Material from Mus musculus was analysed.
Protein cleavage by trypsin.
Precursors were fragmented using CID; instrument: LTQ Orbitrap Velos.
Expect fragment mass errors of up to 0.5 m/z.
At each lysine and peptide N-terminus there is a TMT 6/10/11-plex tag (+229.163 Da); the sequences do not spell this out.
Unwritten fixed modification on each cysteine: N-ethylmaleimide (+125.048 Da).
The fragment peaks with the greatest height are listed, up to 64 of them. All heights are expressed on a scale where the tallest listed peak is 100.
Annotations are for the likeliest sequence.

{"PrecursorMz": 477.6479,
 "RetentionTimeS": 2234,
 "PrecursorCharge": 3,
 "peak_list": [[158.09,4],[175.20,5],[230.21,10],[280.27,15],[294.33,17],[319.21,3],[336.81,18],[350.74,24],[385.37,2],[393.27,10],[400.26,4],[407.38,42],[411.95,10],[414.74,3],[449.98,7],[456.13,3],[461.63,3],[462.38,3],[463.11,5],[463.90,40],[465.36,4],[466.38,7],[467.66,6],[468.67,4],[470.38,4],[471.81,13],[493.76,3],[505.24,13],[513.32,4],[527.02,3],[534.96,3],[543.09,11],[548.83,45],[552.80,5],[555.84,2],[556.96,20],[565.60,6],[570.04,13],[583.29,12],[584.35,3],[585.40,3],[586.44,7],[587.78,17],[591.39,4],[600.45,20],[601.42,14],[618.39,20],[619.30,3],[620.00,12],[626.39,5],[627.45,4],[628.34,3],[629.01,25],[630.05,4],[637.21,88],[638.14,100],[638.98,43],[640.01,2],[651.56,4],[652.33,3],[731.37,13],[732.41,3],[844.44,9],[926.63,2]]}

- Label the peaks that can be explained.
  y1 +R at 175.20, y3 +SG at 319.21, y4 +W at 505.24, y5 +L at 618.39, y6 +L at 731.37, y7 +I at 844.44, b1^2+ +K at 294.33, b2^2+ +I at 350.74, b3^2+ +L at 407.38, b4 +L at 926.63, b4^2+ at 463.90, b5^2+ +W at 556.96, b6^2+ +S at 600.45, b7^2+ +G at 629.01, y1-17 at 158.09, b7-18^2+ at 620.00, precursor-18^3+ at 471.81, y5 isotope at 619.30, y6 isotope at 732.41

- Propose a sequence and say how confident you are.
  KILLWSGR, probability 0.99

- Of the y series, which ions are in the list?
  y1, y3, y4, y5, y6 and y7.

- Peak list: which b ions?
  b1, b2, b3, b4, b5, b6 and b7.

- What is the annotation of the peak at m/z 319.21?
  The ion y3 gives the peak at m/z 319.21; it corresponds to the last 3 residues (SGR), charge 1+.

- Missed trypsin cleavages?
  The chain stayed uncut after K1, which makes 1.